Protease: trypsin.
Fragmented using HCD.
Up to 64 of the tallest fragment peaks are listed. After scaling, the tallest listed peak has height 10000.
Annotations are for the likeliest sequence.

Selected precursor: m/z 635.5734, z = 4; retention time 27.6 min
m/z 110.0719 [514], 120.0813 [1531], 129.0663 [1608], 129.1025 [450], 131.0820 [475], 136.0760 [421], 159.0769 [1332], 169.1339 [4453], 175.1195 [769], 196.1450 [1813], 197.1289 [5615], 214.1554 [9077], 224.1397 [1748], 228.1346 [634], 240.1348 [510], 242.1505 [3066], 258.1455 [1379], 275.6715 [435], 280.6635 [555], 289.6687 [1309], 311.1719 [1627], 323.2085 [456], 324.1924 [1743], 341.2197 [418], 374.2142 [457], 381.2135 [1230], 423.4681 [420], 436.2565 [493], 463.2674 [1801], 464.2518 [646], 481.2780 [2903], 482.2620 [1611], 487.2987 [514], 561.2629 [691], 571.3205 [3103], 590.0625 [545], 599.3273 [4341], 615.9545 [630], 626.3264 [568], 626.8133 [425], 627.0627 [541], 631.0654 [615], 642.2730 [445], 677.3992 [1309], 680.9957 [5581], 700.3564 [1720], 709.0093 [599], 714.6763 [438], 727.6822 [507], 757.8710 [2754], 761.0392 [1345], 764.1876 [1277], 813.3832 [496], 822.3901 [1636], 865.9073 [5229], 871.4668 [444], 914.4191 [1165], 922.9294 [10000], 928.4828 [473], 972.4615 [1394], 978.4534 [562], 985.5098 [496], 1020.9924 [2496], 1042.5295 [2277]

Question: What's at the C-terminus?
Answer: Arginine, written R.

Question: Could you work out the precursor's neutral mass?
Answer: The neutral mass is 2538.264 Da, from (m/z − 1.00728) × 4.

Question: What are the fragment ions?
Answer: 922.9294 (y16^2), 214.1554 (a2), 197.1289 (int. PV), 680.9957 (y18^3), 865.9073 (y15^2), 169.1339 (int. PV-CO), 599.3273 (y10^2), 242.1505 (b2), 481.2780 (b5-H2O), 757.8710 (y13^2), 1020.9924 (y18^2), 224.1397 (b2-H2O), 324.1924 (b3-NH3), 700.3564 (y12^2), 822.3901 (y14^2), 311.1719 (int. PVN), 482.2620 (b5-NH3), 972.4615 (y17^2), 258.1455 (int. VGT), 159.0769 (int. GT), 677.3992 (b7-H2O), 381.2135 (b4-NH3), 914.4191 (y16-NH3^2), 175.1195 (y1), 631.0654 (parent-H2O^4), 487.2987 (y4), 110.0719 (immonium H), 240.1348 (int. VGT-H2O), 813.3832 (y14-H2O^2), 131.0820 (int. GT-CO), 374.2142 (y3), 323.2085 (b3-H2O), 642.2730 (int. PVNSED), 714.6763 (y19^3), 341.2197 (b3)

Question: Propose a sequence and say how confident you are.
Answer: QIVGTPVNSEDSDTRQTSHLQAR
Chance of being right: 99%